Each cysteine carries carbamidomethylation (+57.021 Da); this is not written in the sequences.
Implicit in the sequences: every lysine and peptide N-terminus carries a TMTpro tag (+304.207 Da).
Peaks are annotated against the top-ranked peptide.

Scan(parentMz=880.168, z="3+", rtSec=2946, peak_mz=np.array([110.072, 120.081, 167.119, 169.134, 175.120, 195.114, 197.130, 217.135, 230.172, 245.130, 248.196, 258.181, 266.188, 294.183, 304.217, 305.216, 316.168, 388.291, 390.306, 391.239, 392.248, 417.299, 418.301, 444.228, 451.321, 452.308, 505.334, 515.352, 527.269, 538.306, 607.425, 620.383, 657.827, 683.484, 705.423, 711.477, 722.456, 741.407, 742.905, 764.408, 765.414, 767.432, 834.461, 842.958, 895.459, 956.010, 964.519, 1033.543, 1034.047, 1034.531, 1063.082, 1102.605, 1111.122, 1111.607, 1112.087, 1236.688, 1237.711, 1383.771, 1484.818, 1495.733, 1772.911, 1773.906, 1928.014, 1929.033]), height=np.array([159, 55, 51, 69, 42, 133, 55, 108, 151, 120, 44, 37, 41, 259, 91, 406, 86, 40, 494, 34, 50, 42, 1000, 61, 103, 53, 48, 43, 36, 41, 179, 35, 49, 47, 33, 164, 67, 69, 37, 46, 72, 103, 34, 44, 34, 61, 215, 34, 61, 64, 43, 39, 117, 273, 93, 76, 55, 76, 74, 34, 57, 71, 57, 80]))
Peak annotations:
ion	m/z
imm(F)	120.081
internal-PP-28	167.119
internal-PV-28	169.134
internal-PP	195.114
internal-PV	197.130
internal-PF-28	217.135
internal-PF	245.130
internal-PPV	294.183
y(2)^2+	304.217
whole tag	305.216
internal-PFA	316.168
a(1)	390.306
internal-PPVP	391.239
b(1)	418.301
internal-PFAQ	444.228
y(1)	451.321
b(2)	515.352
internal-PPVPF	538.306
y(2)	607.425
a(4)	683.484
y(3)-17	705.423
b(4)	711.477
y(3)	722.456
y(10)^2+	742.905
y(4)-17	834.461
y(14)-17^2+	956.010
y(14)^2+	964.519
y(17)-17^2+	1102.605
y(17)^2+	1111.122
y(8)	1236.688
b(9)-18	1237.711
y(9)	1383.771
y(10)	1484.818
y(14)	1928.014
y(14) M+1	1929.033
Match: LPPVPFAQTFGTNLEDRK 99%
Mods: only the fixed ones; Calculated mass: 2637.4776 Da; Matched intensity: 71%; Bonds covered: 9 of 17

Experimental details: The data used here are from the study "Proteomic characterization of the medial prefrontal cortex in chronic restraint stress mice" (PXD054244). The sample material stems from Mus musculus. Digestion: trypsin. For these measurements the instrument was Orbitrap Fusion Lumos.